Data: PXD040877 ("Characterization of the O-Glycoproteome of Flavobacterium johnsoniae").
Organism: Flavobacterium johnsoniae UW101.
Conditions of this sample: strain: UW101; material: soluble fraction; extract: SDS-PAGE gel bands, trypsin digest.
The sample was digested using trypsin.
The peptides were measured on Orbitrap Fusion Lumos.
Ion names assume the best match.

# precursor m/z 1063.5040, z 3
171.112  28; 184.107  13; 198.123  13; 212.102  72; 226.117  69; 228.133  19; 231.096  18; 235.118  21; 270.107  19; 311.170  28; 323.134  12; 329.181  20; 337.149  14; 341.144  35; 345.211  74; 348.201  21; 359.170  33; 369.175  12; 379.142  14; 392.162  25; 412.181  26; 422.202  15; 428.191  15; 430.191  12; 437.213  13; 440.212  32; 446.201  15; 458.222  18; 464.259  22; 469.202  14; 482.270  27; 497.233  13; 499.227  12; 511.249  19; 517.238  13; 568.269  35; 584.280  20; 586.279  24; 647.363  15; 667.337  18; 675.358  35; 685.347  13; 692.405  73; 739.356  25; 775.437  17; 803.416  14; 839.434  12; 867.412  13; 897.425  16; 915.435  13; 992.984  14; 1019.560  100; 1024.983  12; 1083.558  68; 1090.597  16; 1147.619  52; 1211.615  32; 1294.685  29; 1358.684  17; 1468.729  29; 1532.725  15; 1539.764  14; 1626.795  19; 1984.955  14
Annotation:
345.211  y3
482.270  y4
692.405  y6
839.434  y7
1083.558  y9
1211.615  y11
1358.684  y12
1532.725  y13
1024.983  y18^2
171.112  b2
228.133  b3
329.181  b4
458.222  b5
586.279  b7
685.347  b8
915.435  b10
464.259  y4-H2O
775.437  y7-CH4SO
1019.560  y9-CH4SO
1090.597  y10-CH4SO
1147.619  y11-CH4SO
1294.685  y12-CH4SO
1468.729  y13-CH4SO
1539.764  y14-CH4SO
1626.795  y15-CH4SO
1984.955  y18-CH4SO
992.984  y18-CH4SO^2
311.170  b4-H2O
440.212  b5-H2O
511.249  b6-H2O
568.269  b7-H2O
667.337  b8-H2O
897.425  b10-H2O
226.117  GAP internal
348.201  PLH internal
359.170  PNF internal
379.142  C[Propionamide]FG internal
392.162  PFM[Oxidation] internal
437.213  PQPN internal
446.201  PNFS internal
517.238  PNFSA internal
584.280  PQPNF internal
739.356  PFM[Oxidation]PLH internal
Peptide: VAGTEAGVTEPQPNFSAC[Propionamide]FGAPFM[Oxidation]PLHPTK
Reliability: 70%
Measured neutral mass: 3187.490 Da